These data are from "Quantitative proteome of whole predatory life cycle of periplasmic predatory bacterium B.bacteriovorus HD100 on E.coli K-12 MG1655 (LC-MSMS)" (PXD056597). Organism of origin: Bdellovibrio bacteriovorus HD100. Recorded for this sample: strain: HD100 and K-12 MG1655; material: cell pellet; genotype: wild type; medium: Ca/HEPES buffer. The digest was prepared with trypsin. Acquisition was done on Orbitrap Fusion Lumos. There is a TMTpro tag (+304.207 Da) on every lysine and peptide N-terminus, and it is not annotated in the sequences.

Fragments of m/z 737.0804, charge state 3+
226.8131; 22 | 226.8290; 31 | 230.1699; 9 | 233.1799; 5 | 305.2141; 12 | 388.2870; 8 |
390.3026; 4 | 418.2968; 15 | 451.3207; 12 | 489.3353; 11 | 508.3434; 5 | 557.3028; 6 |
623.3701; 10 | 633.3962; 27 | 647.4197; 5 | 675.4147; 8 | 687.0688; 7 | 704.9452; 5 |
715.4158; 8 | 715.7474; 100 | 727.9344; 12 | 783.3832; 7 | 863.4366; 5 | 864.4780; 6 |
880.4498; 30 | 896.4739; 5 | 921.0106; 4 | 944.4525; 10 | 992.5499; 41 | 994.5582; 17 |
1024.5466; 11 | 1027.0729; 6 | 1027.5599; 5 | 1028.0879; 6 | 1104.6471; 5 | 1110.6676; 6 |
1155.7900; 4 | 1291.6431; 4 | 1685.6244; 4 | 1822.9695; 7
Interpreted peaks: 944.4525 y8+, 896.4739 y13++, 418.2968 b1+, 489.3353 b2+, 675.4147 b3+, 633.3962 b6++, 557.3028 y5-CH4SO+, 880.4498 y8-CH4SO+, 864.4780 y13-CH4SO++, 390.3026 a1+, 647.4197 a3+, 715.7474 precursor-CH4SO+++, 305.2141 whole tag
Match: LAWGTKPPEM[+15.9949]GLER [90%]
Elemental formula: C87[13C]14H163N21[15N]4O27S
Calculated mass: 2208.2222 Da
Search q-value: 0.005
From protein: Uncharacterized protein (Bd0937, Q6MPC1)
Position in protein: 125-138
Organism: Bdellovibrio bacteriovorus